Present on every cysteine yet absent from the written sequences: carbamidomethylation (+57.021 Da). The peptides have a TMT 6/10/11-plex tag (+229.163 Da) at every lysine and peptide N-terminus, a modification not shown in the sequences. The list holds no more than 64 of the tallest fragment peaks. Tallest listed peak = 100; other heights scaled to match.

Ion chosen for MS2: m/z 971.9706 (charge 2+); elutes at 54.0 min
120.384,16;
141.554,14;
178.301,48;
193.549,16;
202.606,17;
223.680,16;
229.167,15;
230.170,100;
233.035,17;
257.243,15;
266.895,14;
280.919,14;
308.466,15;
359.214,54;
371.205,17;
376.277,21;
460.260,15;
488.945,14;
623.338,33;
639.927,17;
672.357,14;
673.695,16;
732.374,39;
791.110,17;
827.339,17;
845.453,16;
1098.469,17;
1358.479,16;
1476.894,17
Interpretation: ETTGNIACEDCSK
How sure: firm
Chemical formula: C72[13C]8H133N19[15N]2O30S2; Calculated mass: 1941.9178 Da; Mass error: +4.6 ppm; Cleavages seen: 6 of 12; Protein: Voltage-dependent calcium channel subunit alpha-2/delta-3 (Cacna2d3, Q9Z1L5); Organism: Mus musculus; Residues the ladder does not order: T3-N5, A7-D10, C11-S12
Peak assignments:
ion	m/z
intact tag	230.170
b1	359.214
b5	732.374
y3	623.338
y1	376.277
y7	1098.469
b6	845.453
b2	460.260

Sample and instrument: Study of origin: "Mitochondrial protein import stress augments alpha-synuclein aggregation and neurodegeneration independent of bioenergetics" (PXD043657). Organism of origin: Mus musculus. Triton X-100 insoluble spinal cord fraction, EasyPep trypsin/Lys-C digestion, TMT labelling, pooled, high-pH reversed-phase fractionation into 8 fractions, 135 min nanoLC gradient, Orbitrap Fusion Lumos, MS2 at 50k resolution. Sample conditions: material: spinal cord, Triton X-100 insoluble fraction; extract: 0.5% Triton X-100 insoluble fraction. Protein digestion was performed with trypsin. The instrument in this experiment was Orbitrap Fusion Lumos.